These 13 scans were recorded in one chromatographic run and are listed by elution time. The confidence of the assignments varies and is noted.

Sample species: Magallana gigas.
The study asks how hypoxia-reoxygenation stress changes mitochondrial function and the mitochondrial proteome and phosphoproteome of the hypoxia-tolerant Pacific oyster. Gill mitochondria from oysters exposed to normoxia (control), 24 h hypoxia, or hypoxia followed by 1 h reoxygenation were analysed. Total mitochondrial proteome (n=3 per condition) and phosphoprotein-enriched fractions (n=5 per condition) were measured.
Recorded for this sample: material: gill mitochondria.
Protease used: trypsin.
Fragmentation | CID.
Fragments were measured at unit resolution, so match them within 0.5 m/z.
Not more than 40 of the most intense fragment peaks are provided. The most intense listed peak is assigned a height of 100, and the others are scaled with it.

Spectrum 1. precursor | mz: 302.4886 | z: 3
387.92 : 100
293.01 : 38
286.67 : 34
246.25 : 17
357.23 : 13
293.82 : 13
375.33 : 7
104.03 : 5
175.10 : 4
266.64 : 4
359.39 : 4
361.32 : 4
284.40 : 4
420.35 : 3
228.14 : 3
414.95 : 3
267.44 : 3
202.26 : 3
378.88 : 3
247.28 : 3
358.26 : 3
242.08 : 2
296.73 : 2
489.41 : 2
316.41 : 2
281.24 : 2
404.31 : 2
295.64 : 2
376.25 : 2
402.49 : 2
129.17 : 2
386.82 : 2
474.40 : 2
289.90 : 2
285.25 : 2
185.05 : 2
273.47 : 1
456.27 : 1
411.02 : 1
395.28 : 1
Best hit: no reliable match
Precursor neutral mass: 904.444 Da

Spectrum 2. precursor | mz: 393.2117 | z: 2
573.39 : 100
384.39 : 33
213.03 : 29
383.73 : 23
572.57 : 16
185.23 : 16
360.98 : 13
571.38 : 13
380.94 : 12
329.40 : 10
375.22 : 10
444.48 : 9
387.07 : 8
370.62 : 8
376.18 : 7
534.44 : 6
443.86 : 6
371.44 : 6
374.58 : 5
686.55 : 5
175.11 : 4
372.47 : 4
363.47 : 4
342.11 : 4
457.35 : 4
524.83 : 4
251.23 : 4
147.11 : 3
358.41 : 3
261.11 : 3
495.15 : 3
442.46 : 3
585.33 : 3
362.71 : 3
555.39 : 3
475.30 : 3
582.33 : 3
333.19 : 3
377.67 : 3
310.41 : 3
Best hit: VLEDGPR
Assignment confidence: 80%
Precursor neutral mass: 784.409 Da
Annotation:
y1+	175.11
a2+	185.23
b2+	213.03
y3+	329.40
p-H2O++	384.39
y4+	444.48
b4+	457.35
y5-H2O+	555.39
y5+	573.39
y6+	686.55

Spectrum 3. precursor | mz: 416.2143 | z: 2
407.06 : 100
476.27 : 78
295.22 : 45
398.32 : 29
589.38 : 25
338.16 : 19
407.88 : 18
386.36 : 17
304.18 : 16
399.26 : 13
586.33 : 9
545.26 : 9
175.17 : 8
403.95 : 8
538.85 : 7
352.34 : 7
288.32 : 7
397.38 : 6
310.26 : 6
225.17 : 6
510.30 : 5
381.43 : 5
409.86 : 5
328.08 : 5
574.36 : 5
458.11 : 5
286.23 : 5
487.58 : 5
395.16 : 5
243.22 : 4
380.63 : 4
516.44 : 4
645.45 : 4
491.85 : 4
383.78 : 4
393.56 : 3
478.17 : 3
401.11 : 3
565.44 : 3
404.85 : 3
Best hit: not identified
Precursor neutral mass: 830.414 Da

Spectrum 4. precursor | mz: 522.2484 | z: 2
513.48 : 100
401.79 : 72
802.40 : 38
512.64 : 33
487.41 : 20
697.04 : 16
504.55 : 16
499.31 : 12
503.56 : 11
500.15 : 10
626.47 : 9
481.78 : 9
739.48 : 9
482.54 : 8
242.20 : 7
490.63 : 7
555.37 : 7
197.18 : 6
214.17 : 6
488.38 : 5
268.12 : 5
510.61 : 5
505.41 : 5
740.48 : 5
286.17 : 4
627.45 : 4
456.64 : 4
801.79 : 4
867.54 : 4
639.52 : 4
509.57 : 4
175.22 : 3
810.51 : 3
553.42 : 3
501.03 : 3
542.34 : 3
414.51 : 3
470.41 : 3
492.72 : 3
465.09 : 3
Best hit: unidentified
Precursor neutral mass: 1042.482 Da

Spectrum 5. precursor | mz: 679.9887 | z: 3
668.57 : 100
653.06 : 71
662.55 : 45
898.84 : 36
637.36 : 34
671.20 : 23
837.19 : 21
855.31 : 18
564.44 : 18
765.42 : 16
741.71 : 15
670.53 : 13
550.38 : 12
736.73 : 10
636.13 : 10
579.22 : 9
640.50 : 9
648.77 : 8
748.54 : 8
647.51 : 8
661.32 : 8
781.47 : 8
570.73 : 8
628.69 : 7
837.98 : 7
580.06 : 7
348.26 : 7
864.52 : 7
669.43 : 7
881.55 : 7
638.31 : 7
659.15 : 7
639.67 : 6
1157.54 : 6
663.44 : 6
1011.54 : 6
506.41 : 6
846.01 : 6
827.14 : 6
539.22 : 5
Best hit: QNSGGLNKVEM[+15.9949]VQSSDGSGK
Assignment confidence: 99%
Theoretical neutral mass: 2036.9433 Da
Matched intensity: 39%
Cleavages seen: 10 of 19
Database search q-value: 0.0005
Precursor neutral mass: 2036.944 Da
Annotation:
y4+	348.26
y10++	506.41
b6-H2O+	539.22
y6+	550.38
b11-H2O++ or b11-NH3++	579.22
y7+	637.36
y7+ M+1	638.31
b7+	671.20
y14++	741.71
y8+	765.42
b8-H2O+	781.47
b16-H2O++	837.19
y17++	855.31
y9+	864.52
b9-NH3+	881.55
y18++	898.84
y10+	1011.54
b11-NH3+	1157.54

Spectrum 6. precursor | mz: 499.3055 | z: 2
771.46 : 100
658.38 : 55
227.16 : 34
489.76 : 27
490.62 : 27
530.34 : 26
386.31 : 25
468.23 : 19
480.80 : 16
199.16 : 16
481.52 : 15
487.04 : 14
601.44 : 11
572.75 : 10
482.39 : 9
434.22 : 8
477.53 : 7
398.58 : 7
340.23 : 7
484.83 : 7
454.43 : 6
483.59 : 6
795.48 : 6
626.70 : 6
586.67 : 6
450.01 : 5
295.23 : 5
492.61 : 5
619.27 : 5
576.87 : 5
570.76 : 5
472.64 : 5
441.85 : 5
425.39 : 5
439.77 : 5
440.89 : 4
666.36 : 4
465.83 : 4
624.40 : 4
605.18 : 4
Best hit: ILIGAPANTK
Assignment confidence: 80%
Precursor neutral mass: 996.596 Da
Annotation:
a2+	199.16
b2+	227.16
b3+	340.23
y8++	386.31
b5+	468.23
y5+	530.34
y6+	601.44
y7+	658.38
y8+	771.46

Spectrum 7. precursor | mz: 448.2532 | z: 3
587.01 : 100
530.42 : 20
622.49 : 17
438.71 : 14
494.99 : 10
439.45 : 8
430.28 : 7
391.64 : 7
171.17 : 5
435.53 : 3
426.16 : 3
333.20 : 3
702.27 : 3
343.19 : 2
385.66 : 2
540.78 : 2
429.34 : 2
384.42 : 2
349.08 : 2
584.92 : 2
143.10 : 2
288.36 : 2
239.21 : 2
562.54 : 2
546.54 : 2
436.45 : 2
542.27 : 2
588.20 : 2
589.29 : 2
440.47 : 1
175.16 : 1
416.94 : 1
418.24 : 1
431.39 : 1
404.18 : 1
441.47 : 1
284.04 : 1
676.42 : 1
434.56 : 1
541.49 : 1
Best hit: no peptide assigned
Precursor neutral mass: 1341.738 Da

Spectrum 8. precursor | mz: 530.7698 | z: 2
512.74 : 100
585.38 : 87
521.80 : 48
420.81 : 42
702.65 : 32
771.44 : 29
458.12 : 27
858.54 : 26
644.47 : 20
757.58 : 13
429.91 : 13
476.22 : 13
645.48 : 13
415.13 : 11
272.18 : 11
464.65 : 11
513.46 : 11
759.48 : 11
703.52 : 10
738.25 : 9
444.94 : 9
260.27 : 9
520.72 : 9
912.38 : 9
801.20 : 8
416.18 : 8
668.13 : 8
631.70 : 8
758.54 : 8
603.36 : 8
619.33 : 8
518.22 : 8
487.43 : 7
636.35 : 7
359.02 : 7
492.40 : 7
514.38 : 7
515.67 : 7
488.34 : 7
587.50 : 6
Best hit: no peptide assigned
Precursor neutral mass: 1059.525 Da

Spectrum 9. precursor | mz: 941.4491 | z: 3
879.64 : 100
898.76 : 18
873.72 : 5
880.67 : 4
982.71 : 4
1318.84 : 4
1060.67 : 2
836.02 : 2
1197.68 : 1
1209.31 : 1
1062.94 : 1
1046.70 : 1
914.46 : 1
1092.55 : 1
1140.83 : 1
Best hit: SVPGTDSSQPGAYFGYSLATGVFDRDK
Assignment confidence: 60%
Precursor neutral mass: 2821.325 Da
Annotation:
y25+++	879.64
b18-H2O++	898.76
y18++	982.71
y25++	1318.84

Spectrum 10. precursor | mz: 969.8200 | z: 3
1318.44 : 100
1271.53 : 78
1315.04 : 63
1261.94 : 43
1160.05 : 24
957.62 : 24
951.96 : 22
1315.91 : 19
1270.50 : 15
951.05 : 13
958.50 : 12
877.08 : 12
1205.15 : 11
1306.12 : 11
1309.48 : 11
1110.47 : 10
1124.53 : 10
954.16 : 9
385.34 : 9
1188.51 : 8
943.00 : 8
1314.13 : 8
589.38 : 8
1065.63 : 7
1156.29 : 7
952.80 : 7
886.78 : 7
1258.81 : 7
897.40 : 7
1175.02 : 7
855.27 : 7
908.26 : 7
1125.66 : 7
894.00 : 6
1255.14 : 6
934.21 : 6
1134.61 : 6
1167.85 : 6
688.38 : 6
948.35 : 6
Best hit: AEVVGPGSSLPVSLSDNYGQMMVGFIPR
Assignment confidence: 90%
Theoretical neutral mass: 2906.4307 Da
Matched intensity: 41%
Cleavages seen: 9 of 27
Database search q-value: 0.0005
Protein match: Filamin-A (CGI_10009093, K1RA95)
Location: 476-503
Precursor neutral mass: 2906.438 Da
Annotation:
y3+	385.34
y5+	589.38
y6+	688.38
b10+	897.40
y16++	908.26
y17++	957.62
a12+	1065.63
b22++	1110.47
b23++	1160.05
b24++	1188.51
y24++	1255.14
b25++	1261.94
b26++	1318.44

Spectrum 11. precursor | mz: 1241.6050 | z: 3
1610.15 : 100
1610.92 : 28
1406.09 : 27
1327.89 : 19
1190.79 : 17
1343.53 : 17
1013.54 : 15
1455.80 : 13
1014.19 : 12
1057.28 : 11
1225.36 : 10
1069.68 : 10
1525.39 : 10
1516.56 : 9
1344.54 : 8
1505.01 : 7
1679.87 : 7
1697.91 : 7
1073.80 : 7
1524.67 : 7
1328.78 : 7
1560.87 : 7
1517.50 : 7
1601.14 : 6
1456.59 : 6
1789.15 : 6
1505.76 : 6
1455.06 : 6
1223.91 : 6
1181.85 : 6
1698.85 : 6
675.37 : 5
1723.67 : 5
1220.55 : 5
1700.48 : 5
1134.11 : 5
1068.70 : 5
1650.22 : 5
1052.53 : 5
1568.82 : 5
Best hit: EFDIPLVVRPEDLSSPDLDELSGM[+15.9949]TYLSYFMK
Assignment confidence: 90%
Could also be: EFDIPLVVRPEDLSSPDLDELSGMTYLSYFM[+15.9949]K [10%]
Too few site-determining ions to place the modification firmly.
Theoretical neutral mass: 3721.7783 Da
Matched intensity: 62%
Cleavages seen: 9 of 31
Precursor neutral mass: 3721.793 Da
Annotation, assuming the first:
y5+	675.37
y17++	1013.54
y8+	1052.53
y18++	1057.28
b9+ or b19++	1069.68
b20++	1134.11
b21++	1190.79
b22-H2O++	1225.36
y23++ or b24-NH3++	1327.89
y11+	1343.53
y11+ M+1	1344.54
y24++	1406.09
y26++	1505.01
b27++	1524.67
y28++	1610.15
b15-H2O+	1679.87
b15+	1697.91
b15+ M+1	1698.85

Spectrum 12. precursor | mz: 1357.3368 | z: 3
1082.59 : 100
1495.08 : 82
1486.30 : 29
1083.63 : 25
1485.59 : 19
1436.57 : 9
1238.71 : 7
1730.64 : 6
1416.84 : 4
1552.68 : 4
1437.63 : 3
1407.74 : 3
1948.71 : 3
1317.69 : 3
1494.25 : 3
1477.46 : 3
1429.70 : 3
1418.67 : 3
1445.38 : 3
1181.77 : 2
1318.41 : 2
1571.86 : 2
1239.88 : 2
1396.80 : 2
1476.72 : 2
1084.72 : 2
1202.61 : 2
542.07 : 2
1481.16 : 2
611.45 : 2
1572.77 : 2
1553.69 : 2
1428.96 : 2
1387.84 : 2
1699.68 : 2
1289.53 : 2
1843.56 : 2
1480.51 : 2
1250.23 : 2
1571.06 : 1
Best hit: EMVEDRAEELSFPVSVIEYFQGYLGVPPGGYPEPLR
Assignment confidence: 90%
Theoretical neutral mass: 4068.9819 Da
Matched intensity: 81%
Cleavages seen: 9 of 35
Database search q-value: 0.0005
Precursor neutral mass: 4068.989 Da
Annotation:
y10++	542.07
y5+	611.45
y10+	1082.59
y10+ M+1	1083.63
y11+	1181.77
b10+	1202.61
y12+	1238.71
y12+ M+1	1239.88
b11+	1289.53
y24++	1317.69
b24-H2O++	1407.74
b24++	1416.84
b12-H2O+	1418.67
b12+	1436.57
b12+ M+1	1437.63
b25++	1445.38
b26-H2O++	1485.59
b26++	1495.08
y15+	1571.86
y15+ M+1	1572.77
b31++	1730.64
b35++	1948.71

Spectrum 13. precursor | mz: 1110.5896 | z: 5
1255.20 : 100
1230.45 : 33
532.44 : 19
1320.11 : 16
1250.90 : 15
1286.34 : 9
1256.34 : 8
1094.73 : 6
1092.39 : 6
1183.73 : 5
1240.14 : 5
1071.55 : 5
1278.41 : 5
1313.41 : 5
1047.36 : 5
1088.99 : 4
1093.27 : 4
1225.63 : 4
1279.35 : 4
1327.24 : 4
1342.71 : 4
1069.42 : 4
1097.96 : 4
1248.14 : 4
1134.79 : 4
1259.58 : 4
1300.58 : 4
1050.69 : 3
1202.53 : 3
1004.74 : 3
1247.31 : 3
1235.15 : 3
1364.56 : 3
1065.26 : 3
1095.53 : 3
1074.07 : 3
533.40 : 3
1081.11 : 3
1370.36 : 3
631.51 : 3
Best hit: no reliable match
Precursor neutral mass: 5547.912 Da